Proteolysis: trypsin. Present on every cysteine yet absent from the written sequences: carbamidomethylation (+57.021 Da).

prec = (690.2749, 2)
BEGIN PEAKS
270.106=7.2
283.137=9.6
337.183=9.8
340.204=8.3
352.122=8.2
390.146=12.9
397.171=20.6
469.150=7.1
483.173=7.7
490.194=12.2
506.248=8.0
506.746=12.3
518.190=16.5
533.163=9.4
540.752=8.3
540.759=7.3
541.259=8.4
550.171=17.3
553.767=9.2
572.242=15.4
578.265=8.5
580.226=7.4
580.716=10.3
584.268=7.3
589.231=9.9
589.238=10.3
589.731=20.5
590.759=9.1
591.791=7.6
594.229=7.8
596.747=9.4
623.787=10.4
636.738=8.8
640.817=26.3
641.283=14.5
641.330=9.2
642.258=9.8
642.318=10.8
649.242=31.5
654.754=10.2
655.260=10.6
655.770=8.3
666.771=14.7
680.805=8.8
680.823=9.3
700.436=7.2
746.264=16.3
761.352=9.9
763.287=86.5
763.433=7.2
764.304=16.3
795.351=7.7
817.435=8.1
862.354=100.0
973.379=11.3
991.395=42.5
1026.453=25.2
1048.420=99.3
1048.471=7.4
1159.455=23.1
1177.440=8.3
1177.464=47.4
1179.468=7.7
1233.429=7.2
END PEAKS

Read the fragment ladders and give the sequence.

Since the precursor at m/z 690.2749 has charge 2+, its neutral mass is 1378.535 Da.

Here is the y series, read from the C-terminus and starting from water plus a proton (19.018):
y(n) 390.146: +371.128 = a gap that this step does not resolve
y(n) 550.171: +160.025 = C(+57.02)
y(n) 649.242: +99.071 = V
y(n) 763.287: +114.045 = N
y(n) 862.354: +99.067 = V
y(n) 991.395: +129.041 = E
y(n) 1048.420: +57.025 = G
y(n) 1177.464: +129.044 = E
From the last y ion to the intact peptide (MH+): 202.08 = maybe A + M, or D + S, or T + T; order not shown

b ladder (N-terminus first), start = proton (1.007):
b(n) 518.190: +517.183 = a gap that this step does not resolve
b(n) 1233.429: +715.239 = a gap that this step does not resolve
Subtract the last b ion from the whole peptide (MH+, less water): 128.10 = K

From b 1233.429, y 390.146 and the neutral mass: 243.03 = Y(+79.97)

The steps fix [202.08 Da]EGEVNVCY[+79.9663]K, where a mass stands for residues that they leave open.

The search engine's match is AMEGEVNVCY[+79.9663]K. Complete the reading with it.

- AM: calculated 202.078, observed 202.08
Peptide mass: 1378.530 Da (calculated).

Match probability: 99%
Fragment annotation:
- 390.146: y2
- 550.171: y3
- 649.242: y4
- 763.287: y5
- 862.354: y6
- 991.395: y7
- 1048.420: y8
- 1177.464: y9
- 589.231: y9++
- 654.754: y10++
- 518.190: b5
- 1233.429: b10
- 746.264: y5-NH3
- 1159.455: y9-H2O
- 580.226: y9-H2O++
- 580.716: y9-NH3++
- 973.379: b9-NH3
- 490.194: a5
- 641.283: parent-H3PO4++
- 655.260: y10++ iso1